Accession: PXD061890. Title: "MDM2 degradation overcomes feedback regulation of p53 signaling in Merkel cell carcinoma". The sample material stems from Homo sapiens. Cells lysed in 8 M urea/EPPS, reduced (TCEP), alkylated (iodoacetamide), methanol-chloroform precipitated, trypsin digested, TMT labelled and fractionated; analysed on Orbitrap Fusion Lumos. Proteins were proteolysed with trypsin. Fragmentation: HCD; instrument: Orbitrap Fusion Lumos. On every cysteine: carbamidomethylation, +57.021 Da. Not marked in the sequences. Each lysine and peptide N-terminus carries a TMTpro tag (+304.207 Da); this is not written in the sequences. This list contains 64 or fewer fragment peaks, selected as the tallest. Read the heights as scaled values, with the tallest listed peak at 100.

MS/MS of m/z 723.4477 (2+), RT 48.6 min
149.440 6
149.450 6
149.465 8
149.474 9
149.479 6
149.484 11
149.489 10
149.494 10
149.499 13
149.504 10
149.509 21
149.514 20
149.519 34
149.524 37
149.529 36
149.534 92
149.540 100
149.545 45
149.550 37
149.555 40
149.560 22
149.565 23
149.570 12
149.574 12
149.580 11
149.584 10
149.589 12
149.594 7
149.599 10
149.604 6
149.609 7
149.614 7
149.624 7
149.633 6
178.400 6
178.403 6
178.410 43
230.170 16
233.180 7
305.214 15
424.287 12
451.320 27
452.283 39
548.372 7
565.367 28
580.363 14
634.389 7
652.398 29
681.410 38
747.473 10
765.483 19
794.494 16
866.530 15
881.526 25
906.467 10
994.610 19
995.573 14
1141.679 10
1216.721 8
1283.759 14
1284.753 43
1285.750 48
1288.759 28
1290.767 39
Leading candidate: FLSITEK
Posterior probability: 99%
Other candidates: none found
Mods: only the fixed ones
Molecular formula: C55[13C]14H114N10[15N]4O18
Error: +1.5 ppm
Share of listed intensity explained: 25%
Cleavages seen: 6 of 6
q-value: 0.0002
From protein: 1-phosphatidylinositol 4,5-bisphosphate phosphodiesterase beta-4 (PLCB4, Q15147)
Residues: 841-847
Species: Homo sapiens
Observed mass: 1444.881 Da
Stretches of unproven order: none
Assigned peaks: tag ion (305.214), a1 (424.287), y1 (451.320), b1 (452.283), b2 (565.367), y2 (580.363), b3-H2O (634.389), b3 (652.398), y3 (681.410), b4-H2O (747.473), b4 (765.483), y4 (794.494), b5 (866.530), y5 (881.526), y6 (994.610), b6 (995.573)